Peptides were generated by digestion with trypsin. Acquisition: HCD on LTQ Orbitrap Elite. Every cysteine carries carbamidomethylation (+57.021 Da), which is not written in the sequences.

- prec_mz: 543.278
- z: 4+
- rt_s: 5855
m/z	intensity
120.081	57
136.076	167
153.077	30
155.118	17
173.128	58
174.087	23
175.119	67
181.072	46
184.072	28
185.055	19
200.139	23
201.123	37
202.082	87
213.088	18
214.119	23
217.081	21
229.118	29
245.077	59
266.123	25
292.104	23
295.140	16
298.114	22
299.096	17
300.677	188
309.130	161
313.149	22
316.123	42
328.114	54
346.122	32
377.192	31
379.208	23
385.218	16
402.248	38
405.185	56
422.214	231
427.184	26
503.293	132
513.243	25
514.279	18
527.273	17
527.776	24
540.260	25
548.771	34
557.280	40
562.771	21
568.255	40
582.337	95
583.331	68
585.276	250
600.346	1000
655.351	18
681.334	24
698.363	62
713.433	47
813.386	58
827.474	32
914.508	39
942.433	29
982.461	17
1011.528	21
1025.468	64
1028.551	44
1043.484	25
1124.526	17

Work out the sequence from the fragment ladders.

Taking the precursor at m/z 543.278 with its charge of 4+, we get a neutral mass of 2169.083 Da.

Start at 19.018 (water plus a proton) and follow the y series from the C-terminus:
y1 175.119: +156.101 = R
y3 402.248: +227.129 = a gap that may be A + R, or L/I + N, or Q + V (this step gives no order)
y4 503.293: +101.045 = T
y5 600.346: +97.053 = P
y6 713.433: +113.087 = L/I
y7 827.474: +114.041 = N
y8 914.508: +87.034 = S
y9 1028.551: +114.043 = N
Delta (MH+ - last y): 1141.54 = a gap (residues unknown)

Series: b; read from: N-terminus; start: a proton (1.007):
b1 181.072: +180.065 = H with the terminal +43.01
b2 309.130: +128.058 = Q
b3 422.214: +113.084 = L/I
b4 585.276: +163.062 = Y
b5 698.363: +113.087 = L/I
b6 813.386: +115.023 = D
b7 942.433: +129.047 = E
b8 1043.484: +101.051 = T

The complement of y 1028.551 lies 99.06 from b 1043.484: V

That gives (+43.01)-HQLYLDETVNSNLPT[gap 227.129]R; these steps do not settle the rest. Mass does not tell L from I, so L stands for either.

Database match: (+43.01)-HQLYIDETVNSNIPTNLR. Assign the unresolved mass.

227.129: NL, 227.127 by calculation
Total: 2169.081 Da calculated, 2169.083 Da from the precursor.

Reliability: probable
Labelled peaks:
- 175.119: y1
- 402.248: y3
- 503.293: y4
- 600.346: y5
- 300.677: y5(2+)
- 713.433: y6
- 827.474: y7
- 914.508: y8
- 1028.551: y9
- 181.072: b1
- 309.130: b2
- 422.214: b3
- 585.276: b4
- 698.363: b5
- 813.386: b6
- 942.433: b7
- 1043.484: b8
- 385.218: y3-17
- 582.337: y5-18
- 1011.528: y9-17
- 292.104: b2-17
- 405.185: b3-17
- 568.255: b4-17
- 681.334: b5-17
- 1025.468: b8-18
- 513.243: b8-18(2+)
- 1124.526: b9-18
- 562.771: b9-18(2+)
- 153.077: a1
- 557.280: a4
- 173.128: int. TV-28
- 174.087: int. NS-28
- 184.072: int. NS-18
- 201.123: int. TV
- 202.082: int. NS
- 214.119: int. VN
- 217.081: int. DE-28
- 229.118: int. ID
- 245.077: int. DE
- 295.140: int. PTN-18
- 298.114: int. NSN-18
- 313.149: int. PTN
- 316.123: int. NSN
- 328.114: int. DET-18
- 346.122: int. DET
- 136.076: imm. Y